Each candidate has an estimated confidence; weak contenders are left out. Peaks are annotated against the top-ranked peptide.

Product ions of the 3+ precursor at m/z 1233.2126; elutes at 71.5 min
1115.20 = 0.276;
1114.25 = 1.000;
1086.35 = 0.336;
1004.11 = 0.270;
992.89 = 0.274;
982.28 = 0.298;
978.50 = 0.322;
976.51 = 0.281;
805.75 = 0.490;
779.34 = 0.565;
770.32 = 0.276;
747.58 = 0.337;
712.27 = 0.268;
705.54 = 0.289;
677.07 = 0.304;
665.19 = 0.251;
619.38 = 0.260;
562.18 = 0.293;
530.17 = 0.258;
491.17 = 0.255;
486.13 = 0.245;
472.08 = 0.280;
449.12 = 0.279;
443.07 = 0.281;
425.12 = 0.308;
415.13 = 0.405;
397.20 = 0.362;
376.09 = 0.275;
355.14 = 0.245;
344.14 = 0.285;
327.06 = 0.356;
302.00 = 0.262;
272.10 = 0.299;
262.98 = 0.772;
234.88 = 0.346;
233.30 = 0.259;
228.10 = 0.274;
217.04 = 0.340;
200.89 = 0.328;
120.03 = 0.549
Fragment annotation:
F immonium	120.03
y2-H2O+	228.10
a2+	234.88
b2+	262.98
b3+	376.09
b4+	491.17
b5+	562.18
b6+	677.07
y13++	705.54
y7+	779.34
y18++	992.89
y20++	1114.25
Call: FDLDADDTTSNFQGWNFLAEGESNKDDAEAFVK picked at isotope +1
Assignment confidence: 65%
Competing matches: FDLDADDTTSNFQGWNFLAEGESN(deam)KDDAEAFVK (confidence 15%)
Neutral mass: 3696.616 Da (M+1 peak)

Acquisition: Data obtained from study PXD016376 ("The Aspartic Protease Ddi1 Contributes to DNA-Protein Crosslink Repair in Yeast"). Taxonomy: Saccharomyces cerevisiae. Chromatin pellets in 8 M urea, reduced/alkylated, Benzonase plus LysC then trypsin digestion, C18 desalting; 50 cm C18 nano-LC (nLC1000) on Orbitrap Fusion, HCD/EThcD fragmentation, ion-trap MS/MS, SILAC quantification. Sample details: material: chromatin fraction. enzyme=trypsin. Setup: Orbitrap Fusion, HCD. Fragment tolerance: 0.5 m/z.